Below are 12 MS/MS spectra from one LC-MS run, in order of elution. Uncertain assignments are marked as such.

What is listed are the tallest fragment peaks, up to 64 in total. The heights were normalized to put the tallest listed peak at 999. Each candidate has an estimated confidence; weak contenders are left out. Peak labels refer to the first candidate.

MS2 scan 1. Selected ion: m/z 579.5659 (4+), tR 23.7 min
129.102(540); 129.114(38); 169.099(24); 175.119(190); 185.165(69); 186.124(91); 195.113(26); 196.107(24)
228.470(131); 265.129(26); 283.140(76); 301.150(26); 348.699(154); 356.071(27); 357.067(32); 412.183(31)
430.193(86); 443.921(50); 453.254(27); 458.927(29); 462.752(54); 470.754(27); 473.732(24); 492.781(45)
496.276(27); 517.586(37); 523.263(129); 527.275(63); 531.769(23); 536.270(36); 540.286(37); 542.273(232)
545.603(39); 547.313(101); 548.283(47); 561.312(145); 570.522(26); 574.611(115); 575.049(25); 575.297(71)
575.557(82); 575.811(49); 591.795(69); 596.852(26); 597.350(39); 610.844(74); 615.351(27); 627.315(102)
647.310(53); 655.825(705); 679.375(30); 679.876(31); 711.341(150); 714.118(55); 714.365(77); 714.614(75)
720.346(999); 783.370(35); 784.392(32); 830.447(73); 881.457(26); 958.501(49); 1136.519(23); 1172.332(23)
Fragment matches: {"y(1) +R": 175.12, "y(5)": 615.35, "y(7) +SQ": 830.45, "y(8) +Q": 958.50, "y(9) 2+ +H": 548.28, "b(5) 3+": 228.47, "b(8) 2+ +STL": 492.78, "b(9) 2+ +H": 561.31, "b(10) 2+ +V": 610.84, "b(11) 2+ +H": 679.38, "b(11) 3+": 453.25, "y(8)-H2O 2+": 470.75, "a(1)": 129.11, "b(11) 2+ iso1": 679.88}
Candidates, best first:
1) RRLEQSTLHVHQSQQQALR - probable, 90%
Modifications: none; Chemical formula: C96H163N37O30; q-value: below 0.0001; Protein's organism: Homo sapiens; Residues whose order the peaks leave open: R1-Q5, S6-L8, S13-Q14, Q15-L18

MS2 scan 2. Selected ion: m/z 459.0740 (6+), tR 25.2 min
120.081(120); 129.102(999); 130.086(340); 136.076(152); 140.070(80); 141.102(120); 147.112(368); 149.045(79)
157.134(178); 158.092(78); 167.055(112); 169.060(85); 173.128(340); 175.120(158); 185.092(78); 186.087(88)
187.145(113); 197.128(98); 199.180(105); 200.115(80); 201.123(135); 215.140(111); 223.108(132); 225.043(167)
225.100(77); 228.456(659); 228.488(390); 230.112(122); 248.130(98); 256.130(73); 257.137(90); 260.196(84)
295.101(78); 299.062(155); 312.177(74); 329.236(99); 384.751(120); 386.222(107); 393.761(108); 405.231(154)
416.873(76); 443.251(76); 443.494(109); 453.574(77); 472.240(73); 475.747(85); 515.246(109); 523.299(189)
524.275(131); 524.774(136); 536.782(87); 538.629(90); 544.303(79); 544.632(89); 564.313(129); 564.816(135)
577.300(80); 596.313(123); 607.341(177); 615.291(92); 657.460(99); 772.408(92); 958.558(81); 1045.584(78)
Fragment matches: {"y(1) +K": 147.11, "y(2) +L": 260.20, "y(6)": 657.46, "y(6) 2+": 329.24, "y(7) 2+ +E": 393.76, "y(9) +GD": 958.56, "y(10) +S": 1045.58, "y(10) 2+": 523.30, "y(12) 2+ +PA": 607.34, "y(12) 3+": 405.23, "b(2) +LT": 215.14, "y(1)-H2O": 129.10, "y(1)-NH3": 130.09, "y(7)-H2O 2+": 384.75, "b(2)-H2O": 197.13, "a(2)": 187.15, "PAS internal": 256.13}
Candidates, best first:
1) LTQTSGQSTHTHKEPASGDEGIKVLK - probable, 90%
Modifications: none; Chemical formula: C116H193N35O42; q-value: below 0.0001; Protein's organism: Homo sapiens; Residues whose order the peaks leave open: L1-T2, Q3-E14, P15-A16, G18-D19, G21-V24

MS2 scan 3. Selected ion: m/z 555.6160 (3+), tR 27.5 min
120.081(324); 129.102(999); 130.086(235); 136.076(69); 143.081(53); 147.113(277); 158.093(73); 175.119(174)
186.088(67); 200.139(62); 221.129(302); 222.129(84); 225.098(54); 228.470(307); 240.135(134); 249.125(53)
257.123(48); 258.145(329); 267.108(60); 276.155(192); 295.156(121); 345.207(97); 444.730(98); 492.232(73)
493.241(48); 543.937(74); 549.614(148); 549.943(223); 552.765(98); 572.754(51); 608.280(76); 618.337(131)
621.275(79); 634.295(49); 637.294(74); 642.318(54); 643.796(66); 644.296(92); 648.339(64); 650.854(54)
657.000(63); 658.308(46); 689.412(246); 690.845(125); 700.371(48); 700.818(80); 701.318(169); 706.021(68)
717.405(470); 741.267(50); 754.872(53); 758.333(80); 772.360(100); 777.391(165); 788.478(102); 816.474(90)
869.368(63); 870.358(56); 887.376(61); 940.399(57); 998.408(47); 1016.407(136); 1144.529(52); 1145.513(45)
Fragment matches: {"y(1) +R": 175.12, "y(4) 2+ +ERE": 295.16, "y(7) 2+ +VAE": 444.73, "y(9) 2+ +SE": 552.77, "y(10) 2+ +Y": 634.30, "y(11) 2+ +L": 690.85, "b(5)": 648.34, "b(6) +E": 777.39, "y(1)-NH3": 158.09, "y(5)-NH3": 701.32, "y(6)-NH3": 772.36, "precursor-H2O 3+": 549.61, "precursor-NH3 3+": 549.94, "imm. Y": 136.08}
Candidates, best first:
1) QRLYSEVAEERER - confident, 99%
Modifications: none; Chemical formula: C69H113N23O25; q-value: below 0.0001; Protein's organism: Homo sapiens; Residues whose order the peaks leave open: Q1-R2, V7-E9, E10-E12
Likely also present: TFVRGGVVNAAKEEHETDEK, charge 4, m/z 554.78; its peaks: y(1) 147.11, b(2) 249.13, y(2) 276.16, y(4) 492.23, b(6) 618.34, y(5) 621.28, b(7) 717.41, y(6) 758.33, b(8) 816.47, y(7) 887.38

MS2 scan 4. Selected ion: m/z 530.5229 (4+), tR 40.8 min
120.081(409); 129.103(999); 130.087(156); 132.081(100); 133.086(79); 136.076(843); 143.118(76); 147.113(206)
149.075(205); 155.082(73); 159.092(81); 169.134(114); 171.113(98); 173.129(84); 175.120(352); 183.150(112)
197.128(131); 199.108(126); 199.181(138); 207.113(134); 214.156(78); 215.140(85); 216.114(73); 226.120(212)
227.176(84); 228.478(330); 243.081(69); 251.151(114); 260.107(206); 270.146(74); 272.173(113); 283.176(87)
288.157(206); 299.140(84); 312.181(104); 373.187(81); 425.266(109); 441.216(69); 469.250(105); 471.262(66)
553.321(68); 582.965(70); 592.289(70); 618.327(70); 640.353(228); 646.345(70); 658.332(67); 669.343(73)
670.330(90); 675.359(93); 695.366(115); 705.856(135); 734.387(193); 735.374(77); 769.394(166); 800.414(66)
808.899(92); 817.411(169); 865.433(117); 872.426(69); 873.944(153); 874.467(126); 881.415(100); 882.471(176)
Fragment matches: {"y(1) +R": 175.12, "y(2) +H": 312.18, "y(3) +L": 425.27, "y(4) +Q": 553.32, "y(5) +S": 640.35, "y(6) +E": 769.39, "y(7) +L": 882.47, "y(11) 2+": 695.37, "y(13) 2+ +ED": 817.41, "y(14) 2+ +L": 873.94, "y(14) 3+": 582.97, "b(2) +MQ": 260.11, "b(3) +I": 373.19, "y(10)-NH3 2+": 618.33, "y(13)-NH3 2+": 808.90, "y(14)-NH3 2+": 865.43, "b(2)-NH3": 243.08, "b(4)-NH3": 469.25}
Candidates, best first:
1) MQILEDHNKQLESQLHR - confident, 99%
Modifications: none; Chemical formula: C89H147N29O29S; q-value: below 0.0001; Residues whose order the peaks leave open: M1-Q2, E5-D6, H7-Q10

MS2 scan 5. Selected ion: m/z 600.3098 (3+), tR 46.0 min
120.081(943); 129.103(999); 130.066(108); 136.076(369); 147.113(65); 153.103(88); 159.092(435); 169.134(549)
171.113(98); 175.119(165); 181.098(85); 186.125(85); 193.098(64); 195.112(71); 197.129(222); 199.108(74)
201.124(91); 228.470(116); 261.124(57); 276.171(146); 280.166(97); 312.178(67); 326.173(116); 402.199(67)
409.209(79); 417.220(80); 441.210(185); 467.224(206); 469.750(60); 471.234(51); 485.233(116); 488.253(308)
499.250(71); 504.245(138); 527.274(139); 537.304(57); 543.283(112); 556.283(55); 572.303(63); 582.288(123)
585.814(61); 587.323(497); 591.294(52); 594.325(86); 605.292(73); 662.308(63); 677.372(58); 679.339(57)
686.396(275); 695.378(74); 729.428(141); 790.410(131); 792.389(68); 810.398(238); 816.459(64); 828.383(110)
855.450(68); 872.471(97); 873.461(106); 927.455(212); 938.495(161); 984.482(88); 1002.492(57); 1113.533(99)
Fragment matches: {"y(1) +R": 175.12, "y(3) +QN": 417.22, "y(4) +A": 488.25, "y(5) +V": 587.32, "y(6) +V": 686.40, "y(7) +W": 872.47, "y(10) 2+ +GDV": 572.30, "b(2) +LG": 171.11, "b(10)": 828.38, "b(11) +V": 927.46, "b(12) +W": 1113.53, "y(4)-NH3": 471.23, "y(7)-NH3": 855.45, "b(2)-H2O": 153.10, "b(7)-NH3": 582.29, "imm. W": 159.09}
Candidates, best first:
1) LGGEGGKGGDVWVVAQNR - confident, 99%
Modifications: none; Chemical formula: C77H123N25O25; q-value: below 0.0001; Protein's organism: Homo sapiens; Residues whose order the peaks leave open: L1-G2, G3-G8, G9-D10, Q16-N17

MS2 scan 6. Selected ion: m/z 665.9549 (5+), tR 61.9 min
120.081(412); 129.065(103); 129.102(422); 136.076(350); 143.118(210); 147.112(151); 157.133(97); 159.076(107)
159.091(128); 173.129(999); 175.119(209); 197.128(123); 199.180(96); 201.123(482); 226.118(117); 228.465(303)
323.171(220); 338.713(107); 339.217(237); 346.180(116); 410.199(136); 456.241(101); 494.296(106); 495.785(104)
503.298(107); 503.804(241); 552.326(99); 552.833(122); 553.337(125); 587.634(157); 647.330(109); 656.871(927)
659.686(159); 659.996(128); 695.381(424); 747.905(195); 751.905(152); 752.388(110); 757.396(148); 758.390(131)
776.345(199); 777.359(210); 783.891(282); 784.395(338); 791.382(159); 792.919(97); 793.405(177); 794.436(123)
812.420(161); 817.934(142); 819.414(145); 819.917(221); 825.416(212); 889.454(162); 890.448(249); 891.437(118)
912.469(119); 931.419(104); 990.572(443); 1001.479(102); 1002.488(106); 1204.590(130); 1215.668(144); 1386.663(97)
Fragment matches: {"y(1) +K": 147.11, "y(6)": 695.38, "y(7) +V": 794.44, "y(9) +PV": 990.57, "y(9) 2+": 495.79, "y(11) +PQ": 1215.67, "y(12) 2+ +P": 656.87, "y(15) 2+ +GGS": 757.40, "y(16) 2+ +A": 792.92, "b(2) +SI": 201.12, "y(1)-H2O": 129.10, "y(16)-NH3 2+": 784.40, "a(2)": 173.13, "PPQ internal": 323.17, "SPPQ internal": 410.20}
Candidates, best first:
1) SISGPSVGVMEMRSPLLAGGSPPQPVVPAHKDK - probable, 90%
Modifications: none; Chemical formula: C145H241N41O44S2; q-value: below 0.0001; Protein's organism: Homo sapiens; Residues whose order the peaks leave open: S1-I2, S3-L17, G19-S21, P23-Q24, P25-V26, P28-D32

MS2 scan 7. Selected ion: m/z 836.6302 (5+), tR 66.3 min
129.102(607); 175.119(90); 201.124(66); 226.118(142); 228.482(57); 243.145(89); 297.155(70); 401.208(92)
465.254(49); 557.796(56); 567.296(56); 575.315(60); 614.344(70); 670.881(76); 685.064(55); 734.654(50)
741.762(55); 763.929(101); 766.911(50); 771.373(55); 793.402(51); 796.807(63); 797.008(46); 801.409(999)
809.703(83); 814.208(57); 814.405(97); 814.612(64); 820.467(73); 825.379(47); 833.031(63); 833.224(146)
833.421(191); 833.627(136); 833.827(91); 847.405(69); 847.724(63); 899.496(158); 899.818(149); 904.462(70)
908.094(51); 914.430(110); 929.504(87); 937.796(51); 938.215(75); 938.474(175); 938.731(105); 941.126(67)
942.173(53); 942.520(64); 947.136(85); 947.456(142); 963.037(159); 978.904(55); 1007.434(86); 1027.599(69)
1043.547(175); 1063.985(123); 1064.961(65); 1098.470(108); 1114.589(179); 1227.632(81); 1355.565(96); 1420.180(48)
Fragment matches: {"y(1) +R": 175.12, "y(5)": 575.32, "y(7) +PE": 801.41, "y(7) 2+": 401.21, "y(8) +K": 929.50, "y(8) 2+": 465.25, "y(9) +N": 1043.55, "y(10) +A": 1114.59, "y(10) 2+": 557.80, "y(11) 2+ +I": 614.34, "y(12) 2+ +I": 670.88, "y(14) 2+ +SV": 763.93, "y(15) 2+ +I": 820.47, "y(18) 2+ +GDI": 963.04, "y(19) 3+ +K": 685.06, "y(21) 3+ +GL": 741.76, "y(26) 3+": 899.50, "y(27) 3+ +K": 942.17, "b(2) +LS": 201.12, "b(5) +TQH": 567.30, "b(7) +EE": 825.38, "b(10) +SAD": 1098.47, "b(12) +EQ": 1355.57, "b(19) 2+": 1007.43, "b(20) 2+ +L": 1063.99, "b(23) 3+ +KGD": 809.70, "b(24) 3+ +I": 847.41, "b(27) 2+ +ISV": 1420.18, "b(27) 3+": 947.14, "precursor-H2O 5+": 833.03, "precursor-NH3 5+": 833.22, "NK internal": 243.15, "precursor-NH3 5+ iso1": 833.42, "precursor-NH3 5+ iso2": 833.63, "precursor-NH3 5+ iso3": 833.83}
Candidates, best first:
1) LSTQHEESADEQKGSEAEGLKGDIISVIIANKPEASLER - confident, 99%
Modifications: none; Chemical formula: C176H292N50O67; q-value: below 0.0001; Protein's organism: Homo sapiens; Residues whose order the peaks leave open: L1-S2, T3-H5, S8-D10, E11-Q12, G14-E18, G22-D23, S26-V27, P33-E34, A35-E38

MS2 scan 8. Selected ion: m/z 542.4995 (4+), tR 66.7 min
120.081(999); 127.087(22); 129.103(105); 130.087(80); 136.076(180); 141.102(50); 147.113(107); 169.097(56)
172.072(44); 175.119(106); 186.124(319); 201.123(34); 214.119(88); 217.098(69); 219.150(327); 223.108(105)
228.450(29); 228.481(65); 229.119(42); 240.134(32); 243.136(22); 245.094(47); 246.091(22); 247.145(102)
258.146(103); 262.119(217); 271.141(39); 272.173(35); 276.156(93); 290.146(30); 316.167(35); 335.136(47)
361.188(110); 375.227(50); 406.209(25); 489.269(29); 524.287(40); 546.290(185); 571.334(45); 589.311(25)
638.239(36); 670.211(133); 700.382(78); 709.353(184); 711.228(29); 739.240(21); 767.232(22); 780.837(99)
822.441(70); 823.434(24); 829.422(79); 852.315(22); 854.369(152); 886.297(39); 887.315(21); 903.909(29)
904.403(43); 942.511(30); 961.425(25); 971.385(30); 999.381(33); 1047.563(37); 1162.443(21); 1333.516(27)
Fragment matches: {"y(1) +K": 147.11, "y(2) +E": 276.16, "y(3) +V": 375.23, "y(4) +N": 489.27, "y(5) +G": 546.29, "y(6) +Y": 709.35, "y(7) +L": 822.44, "y(1)-H2O": 129.10, "y(1)-NH3": 130.09, "y(2)-H2O": 258.15, "GNV internal": 271.14, "YGN internal": 335.14, "VFN internal": 361.19, "imm. F": 120.08, "imm. Y": 136.08}
Candidates, best first:
1) M[+15.9949]NCDRVFNVFCLYGNVEK - probable, 90%
Modifications: oxidation on M1; Chemical formula: C94H143N25O28S3; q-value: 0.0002; Protein's organism: Homo sapiens; Residues whose order the peaks leave open: M1-C11
Likely also present: AALEEWLPR, charge 2, m/z 542.79; its peaks: y(1) 175.12, y(2) 272.17, y(4) 571.33, y(5) 700.38, y(6) 829.42, y(7) 942.51

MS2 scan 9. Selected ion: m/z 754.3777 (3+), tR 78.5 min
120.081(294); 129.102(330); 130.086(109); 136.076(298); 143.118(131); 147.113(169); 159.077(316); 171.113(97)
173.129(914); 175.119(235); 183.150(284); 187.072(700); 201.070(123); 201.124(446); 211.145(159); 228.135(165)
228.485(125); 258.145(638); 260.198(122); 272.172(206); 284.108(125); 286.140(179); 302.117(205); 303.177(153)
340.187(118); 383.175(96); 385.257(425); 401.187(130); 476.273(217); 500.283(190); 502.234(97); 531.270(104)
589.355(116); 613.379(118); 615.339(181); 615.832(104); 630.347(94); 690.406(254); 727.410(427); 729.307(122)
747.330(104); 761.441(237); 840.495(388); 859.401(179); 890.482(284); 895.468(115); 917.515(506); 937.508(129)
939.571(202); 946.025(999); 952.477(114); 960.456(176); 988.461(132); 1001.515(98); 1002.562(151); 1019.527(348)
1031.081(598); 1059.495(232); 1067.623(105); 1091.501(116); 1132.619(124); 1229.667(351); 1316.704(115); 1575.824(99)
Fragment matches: {"y(1) +K": 147.11, "y(2) +L": 260.20, "y(4) +SE": 476.27, "y(5) +L": 589.36, "y(6) +T": 690.41, "y(7) +A": 761.44, "y(8) +E": 890.48, "y(9) +E": 1019.53, "y(10) +L": 1132.62, "y(11) +P": 1229.67, "y(11) 2+": 615.34, "y(12) +S": 1316.70, "y(15) +TSA": 1575.82, "b(2) +GE": 187.07, "b(3) +V": 286.14, "y(1)-H2O": 129.10, "y(1)-NH3": 130.09, "y(9)-H2O": 1001.52, "a(2)": 159.08, "a(3)": 258.15, "PCT-H2O internal": 284.11, "PCT internal": 302.12, "PLE internal": 340.19, "VPCT internal": 401.19, "PCTVT internal": 502.23}
Candidates, best first:
1) GEVPCTVTSASPLEEATLSELK - confident, 99%
Modifications: none; Chemical formula: C96H161N23O37S; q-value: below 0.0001; Protein's organism: Homo sapiens; Residues whose order the peaks leave open: G1-E2, P4-V7, T8-A10, S19-E20
Likely also present: SLGLGPGERVEVQVLNIDIPR, charge 3, m/z 754.42; its peaks: y(1) 175.12, b(2) 201.12, y(2) 272.17, y(3) 385.26, y(4) 500.28, y(6) 727.41, y(7) 840.50, y(8) 939.57, y(9) 1067.62

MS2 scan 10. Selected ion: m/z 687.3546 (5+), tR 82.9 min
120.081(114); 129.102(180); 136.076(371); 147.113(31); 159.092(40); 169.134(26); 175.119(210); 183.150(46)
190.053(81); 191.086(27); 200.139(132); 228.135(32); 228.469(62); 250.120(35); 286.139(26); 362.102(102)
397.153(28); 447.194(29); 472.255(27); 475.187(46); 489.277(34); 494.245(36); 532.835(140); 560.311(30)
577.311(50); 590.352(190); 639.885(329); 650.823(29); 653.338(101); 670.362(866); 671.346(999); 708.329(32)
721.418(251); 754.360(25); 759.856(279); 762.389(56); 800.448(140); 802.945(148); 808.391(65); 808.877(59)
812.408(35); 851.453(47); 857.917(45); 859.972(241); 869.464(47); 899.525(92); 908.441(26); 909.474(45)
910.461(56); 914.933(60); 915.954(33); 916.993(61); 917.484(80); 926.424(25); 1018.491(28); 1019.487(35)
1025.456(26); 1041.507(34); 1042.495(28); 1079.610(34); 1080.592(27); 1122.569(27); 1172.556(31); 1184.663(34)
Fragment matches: {"y(1) +R": 175.12, "y(9) 2+": 532.84, "y(10) 2+ +D": 590.35, "y(11) 2+ +V": 639.89, "y(12) 2+ +Y": 721.42, "y(13) 2+ +Y": 802.95, "y(14) 2+ +N": 859.97, "b(4)": 494.25, "b(6) +VD": 708.33, "b(10)": 1122.57, "b(14) 2+": 759.86, "b(15) 2+ +P": 808.39, "b(16) 2+ +V": 857.92, "b(17) 2+ +N": 914.93, "y(14)-NH3 2+": 851.45, "a(2)": 191.09, "DGL internal": 286.14, "imm. F": 120.08, "imm. Y": 136.08}
Candidates, best first:
1) SMKFVDGLMIHSGDPVNYYVDTAVRHVLLR - probable, 90%
Modifications: none; Chemical formula: C154H242N42O43S2; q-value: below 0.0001; Protein's organism: Homo sapiens; Residues whose order the peaks leave open: S1-F4, V5-D6, G7-I10, H11-D14, T22-L29

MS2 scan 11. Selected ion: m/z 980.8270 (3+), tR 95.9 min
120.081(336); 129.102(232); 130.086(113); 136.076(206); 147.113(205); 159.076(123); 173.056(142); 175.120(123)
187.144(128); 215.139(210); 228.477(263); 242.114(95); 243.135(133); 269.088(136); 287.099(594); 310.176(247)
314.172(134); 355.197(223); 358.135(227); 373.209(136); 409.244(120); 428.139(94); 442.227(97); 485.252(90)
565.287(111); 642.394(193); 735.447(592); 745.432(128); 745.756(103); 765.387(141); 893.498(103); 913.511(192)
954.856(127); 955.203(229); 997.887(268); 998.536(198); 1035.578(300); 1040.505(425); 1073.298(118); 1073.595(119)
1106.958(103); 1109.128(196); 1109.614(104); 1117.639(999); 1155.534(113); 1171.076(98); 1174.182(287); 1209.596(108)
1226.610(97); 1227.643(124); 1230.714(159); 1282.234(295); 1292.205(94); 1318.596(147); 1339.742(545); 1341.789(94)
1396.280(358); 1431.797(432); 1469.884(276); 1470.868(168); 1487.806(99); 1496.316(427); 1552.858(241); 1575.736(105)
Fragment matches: {"y(1) +R": 175.12, "y(3) +FY": 485.25, "y(8)": 1040.51, "y(9) +D": 1155.53, "y(10) +Y": 1318.60, "y(12) +EK": 1575.74, "y(19) 2+": 1171.08, "b(2) +SA": 159.08, "b(4) +LT": 373.21, "b(4)-H2O": 355.20, "imm. F": 120.08, "imm. Y": 136.08}
Candidates, best first:
1) SALTVQFVTGTFIEKYDPTIEDFYR - probable, 90%
Modifications: none; Chemical formula: C137H202N30O42; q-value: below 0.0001; Residues whose order the peaks leave open: S1-A2, L3-T4, V5-Q6, F7-I13, E14-K15, P18-D22, F23-Y24
Likely also present: DGNASGTTLLEALDCILPPTRPTDKPLRLPLQDVYK, charge 4, m/z 981.03; its peaks: y(1) 147.11, b(2) 173.06, b(3) 287.10, y(2) 310.18, b(4) 358.14, y(3) 409.24, y(11) 1341.79, y(12) 1469.88

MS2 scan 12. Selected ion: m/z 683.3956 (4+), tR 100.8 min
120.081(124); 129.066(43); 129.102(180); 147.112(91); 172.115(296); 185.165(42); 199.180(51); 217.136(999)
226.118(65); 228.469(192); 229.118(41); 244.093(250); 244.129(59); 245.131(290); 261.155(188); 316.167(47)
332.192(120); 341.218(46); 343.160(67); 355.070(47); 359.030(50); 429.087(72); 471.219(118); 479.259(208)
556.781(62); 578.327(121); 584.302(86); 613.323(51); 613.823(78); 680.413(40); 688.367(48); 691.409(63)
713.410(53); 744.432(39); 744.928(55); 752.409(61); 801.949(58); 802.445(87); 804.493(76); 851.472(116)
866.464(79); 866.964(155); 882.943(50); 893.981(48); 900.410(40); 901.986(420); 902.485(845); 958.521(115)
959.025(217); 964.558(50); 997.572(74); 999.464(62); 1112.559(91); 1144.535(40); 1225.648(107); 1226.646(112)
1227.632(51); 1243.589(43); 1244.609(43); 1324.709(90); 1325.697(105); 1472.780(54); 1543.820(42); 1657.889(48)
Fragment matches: {"y(1) +K": 147.11, "y(8)": 997.57, "y(12) 2+": 713.41, "b(6)": 752.41, "b(7) +V": 851.47, "b(8) +L": 964.56, "y(1)-H2O": 129.10, "y(5)-H2O": 613.32, "b(13)-H2O 2+": 744.43, "b(13)-NH3 2+": 744.93, "imm. F": 120.08}
Candidates, best first:
1) RFFTSLVLLDLISEVPLREINQK - likely, 80%
2) RFFTSLVLLDLISEVPLREIQNK - unlikely, 5%
These differ by one swap of neighbours.
Likely also present: MLAEDELRDAVLLVFANK, charge 3, m/z 683.03; its peaks: b(2) 245.13, y(2) 261.16, b(3) 316.17, y(3) 332.19, y(4) 479.26, y(5) 578.33, y(6) 691.41, y(7) 804.49, b(11) 1243.59

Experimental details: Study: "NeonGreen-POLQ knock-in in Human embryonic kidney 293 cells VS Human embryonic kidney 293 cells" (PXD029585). Sample organism: Homo sapiens. Pull-down of endogenously NeonGreen-tagged DNA polymerase theta (Polθ) from nuclear extracts of HEK-293T knock-in cells to identify its binding partners, compared with the same beads incubated in extracts of untagged parental HEK cells. The study addresses how Polθ repairs DNA double-strand breaks in mitosis and interacts with homologous recombination proteins; three independent experiments were analysed. Nuclear extracts (5 mg) immunoprecipitated with mNeonGreen-Trap magnetic agarose beads, on-bead trypsin/LysC digestion, C18 StageTip desalting; label-free nanoLC-MS/MS on Orbitrap Exploris 480. Sample conditions: strain: HEK-293T; material: nuclear extract; extract: mNeonGreen-Trap immunoprecipitation. Protease for the digest: trypsin. Instrument: Orbitrap Exploris 480; fragmentation: HCD.